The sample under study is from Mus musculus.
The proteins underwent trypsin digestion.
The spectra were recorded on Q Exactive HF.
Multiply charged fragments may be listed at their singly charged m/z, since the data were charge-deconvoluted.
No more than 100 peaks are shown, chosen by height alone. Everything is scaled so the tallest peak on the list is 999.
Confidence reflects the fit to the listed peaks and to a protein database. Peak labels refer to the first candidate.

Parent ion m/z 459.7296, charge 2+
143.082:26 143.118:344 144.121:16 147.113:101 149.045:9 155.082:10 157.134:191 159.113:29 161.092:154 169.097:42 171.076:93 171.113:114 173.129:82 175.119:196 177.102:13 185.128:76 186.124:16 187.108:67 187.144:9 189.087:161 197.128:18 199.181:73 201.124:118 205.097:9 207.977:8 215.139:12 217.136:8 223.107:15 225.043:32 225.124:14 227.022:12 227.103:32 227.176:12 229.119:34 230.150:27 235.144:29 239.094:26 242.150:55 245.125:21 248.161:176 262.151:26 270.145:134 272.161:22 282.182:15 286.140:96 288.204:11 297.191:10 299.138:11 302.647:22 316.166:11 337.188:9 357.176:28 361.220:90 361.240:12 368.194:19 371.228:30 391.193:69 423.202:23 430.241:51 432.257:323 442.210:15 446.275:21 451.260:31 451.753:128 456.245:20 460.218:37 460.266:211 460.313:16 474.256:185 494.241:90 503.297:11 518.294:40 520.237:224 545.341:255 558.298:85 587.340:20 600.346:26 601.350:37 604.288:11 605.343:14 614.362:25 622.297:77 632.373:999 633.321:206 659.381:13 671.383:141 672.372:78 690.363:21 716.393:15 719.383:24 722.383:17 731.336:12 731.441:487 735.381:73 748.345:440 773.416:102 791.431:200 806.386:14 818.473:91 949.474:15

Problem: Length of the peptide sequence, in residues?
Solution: Length: 8 residues.

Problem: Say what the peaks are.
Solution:
y1 +R	175.119
y3 +TD	391.193
y4 +E	520.237
y5 +L	633.321
y6 +D	748.345
b2 +GL	171.113
b3 +D	286.140
a2	143.118
a2 isotope	144.121

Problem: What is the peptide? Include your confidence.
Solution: {"GLDLETDR": "very high"}

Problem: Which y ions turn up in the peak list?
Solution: y1, y3, y4, y5 and y6.

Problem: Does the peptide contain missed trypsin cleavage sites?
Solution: No, none.

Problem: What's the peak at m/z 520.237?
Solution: That peak, m/z 520.237, is y4: the last 4 residues (ETDR), charge 1+.